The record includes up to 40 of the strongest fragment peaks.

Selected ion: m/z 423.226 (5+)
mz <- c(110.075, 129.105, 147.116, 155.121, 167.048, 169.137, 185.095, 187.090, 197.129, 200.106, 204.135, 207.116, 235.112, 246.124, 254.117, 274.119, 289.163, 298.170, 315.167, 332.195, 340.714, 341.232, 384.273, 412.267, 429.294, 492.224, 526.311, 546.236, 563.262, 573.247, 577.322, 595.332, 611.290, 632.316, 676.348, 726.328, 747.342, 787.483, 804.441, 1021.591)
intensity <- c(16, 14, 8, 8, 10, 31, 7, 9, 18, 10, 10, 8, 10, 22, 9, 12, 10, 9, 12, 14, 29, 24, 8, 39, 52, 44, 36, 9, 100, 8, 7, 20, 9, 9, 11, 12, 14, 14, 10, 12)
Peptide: PVPSSSGGDAHVPHGSQVIRK
Assignment confidence: 0.60
Also possible: anything else, 0.40
Neutral mass: 2111.094 Da
Peaks accounted for:
787.483	y7
1021.591	y9
197.129	b2
726.328	b16-H2O^2
169.137	a2

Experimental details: The sample under study is from Homo sapiens. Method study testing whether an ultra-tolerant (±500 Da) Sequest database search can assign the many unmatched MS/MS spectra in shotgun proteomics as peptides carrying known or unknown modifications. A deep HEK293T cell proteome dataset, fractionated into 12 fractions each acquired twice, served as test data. Sample details: strain: HEK293T; material: cells; method: Q Exactive, data-dependent MS/MS. Proteins were digested with trypsin. Fragmentation | HCD.